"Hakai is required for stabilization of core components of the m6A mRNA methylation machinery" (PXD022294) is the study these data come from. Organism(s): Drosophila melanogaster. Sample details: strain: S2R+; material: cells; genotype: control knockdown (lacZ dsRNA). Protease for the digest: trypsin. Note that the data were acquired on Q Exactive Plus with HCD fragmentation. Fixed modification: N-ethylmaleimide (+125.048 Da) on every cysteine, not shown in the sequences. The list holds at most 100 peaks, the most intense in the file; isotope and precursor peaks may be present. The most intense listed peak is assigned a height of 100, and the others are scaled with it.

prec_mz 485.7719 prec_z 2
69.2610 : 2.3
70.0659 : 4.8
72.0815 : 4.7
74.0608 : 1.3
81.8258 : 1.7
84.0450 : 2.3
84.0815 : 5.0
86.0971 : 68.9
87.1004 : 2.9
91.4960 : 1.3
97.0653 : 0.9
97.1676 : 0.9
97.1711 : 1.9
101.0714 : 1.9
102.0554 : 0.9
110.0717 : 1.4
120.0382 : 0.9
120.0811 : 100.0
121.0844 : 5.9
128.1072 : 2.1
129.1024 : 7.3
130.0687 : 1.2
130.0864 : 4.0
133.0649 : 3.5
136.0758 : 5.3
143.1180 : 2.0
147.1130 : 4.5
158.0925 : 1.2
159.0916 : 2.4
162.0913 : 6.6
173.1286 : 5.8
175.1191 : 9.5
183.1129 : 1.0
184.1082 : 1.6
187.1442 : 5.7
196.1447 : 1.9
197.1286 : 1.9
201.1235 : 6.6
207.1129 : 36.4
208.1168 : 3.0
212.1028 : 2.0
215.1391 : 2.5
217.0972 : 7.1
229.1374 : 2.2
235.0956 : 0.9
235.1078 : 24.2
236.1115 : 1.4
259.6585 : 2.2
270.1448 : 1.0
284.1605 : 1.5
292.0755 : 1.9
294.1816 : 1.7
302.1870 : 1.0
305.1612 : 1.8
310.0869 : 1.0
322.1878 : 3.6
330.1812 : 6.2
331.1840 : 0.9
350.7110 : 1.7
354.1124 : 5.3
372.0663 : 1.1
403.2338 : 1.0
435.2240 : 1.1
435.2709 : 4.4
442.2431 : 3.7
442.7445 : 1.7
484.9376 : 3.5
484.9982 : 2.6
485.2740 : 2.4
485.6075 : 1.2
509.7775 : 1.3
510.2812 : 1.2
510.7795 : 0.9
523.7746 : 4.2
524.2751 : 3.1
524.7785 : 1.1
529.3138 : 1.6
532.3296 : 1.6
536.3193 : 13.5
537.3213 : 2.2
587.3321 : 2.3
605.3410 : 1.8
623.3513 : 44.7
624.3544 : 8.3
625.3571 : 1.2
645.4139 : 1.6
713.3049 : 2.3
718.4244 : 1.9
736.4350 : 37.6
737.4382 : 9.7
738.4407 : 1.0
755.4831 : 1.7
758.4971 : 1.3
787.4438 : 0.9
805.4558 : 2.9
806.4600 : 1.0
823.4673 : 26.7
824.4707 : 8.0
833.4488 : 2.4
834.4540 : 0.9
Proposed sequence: FSLSTLFR
Conf.: confident
Theoretical neutral mass: 969.5284 Da
Precursor error: +0.9 ppm
Share of listed intensity explained: 77%
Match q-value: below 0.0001
Taxon: Drosophila melanogaster
Order not shown by the fragments: none
Marked peaks: y1 +R = 175.1191, y2 +F = 322.1878, y3 +L = 435.2709, y4 +T = 536.3193, y5 +S = 623.3513, y6 +L = 736.4350, y7 +S = 823.4673, b2 +FS = 235.1078, b4 +LS = 435.2240, y1-NH3 = 158.0925, y2-NH3 = 305.1612, y4-H2O 2+ = 259.6585, y5-H2O = 605.3410, y6-H2O = 718.4244, y7-H2O = 805.4558, y7-H2O 2+ = 403.2338, b2-H2O = 217.0972, b3-H2O = 330.1812, a2 = 207.1129, int(SL-CO) = 173.1286, int(SL-H2O) = 183.1129, int(TL-CO) = 187.1442, int(TL-H2O) = 197.1286, int(SL) = 201.1235, int(TL) = 215.1391, immonium T = 74.0608, immonium L/I = 86.0971, immonium F = 120.0811, immonium L/I isotope = 87.1004, immonium F isotope = 121.0844, a2 isotope = 208.1168, b2 isotope = 236.1115, b3-H2O isotope = 331.1840, y4 isotope = 537.3213, y5 isotope = 624.3544, y5 2nd isotope = 625.3571, y6 isotope = 737.4382, y6 2nd isotope = 738.4407, y7-H2O isotope = 806.4600, y7 isotope = 824.4707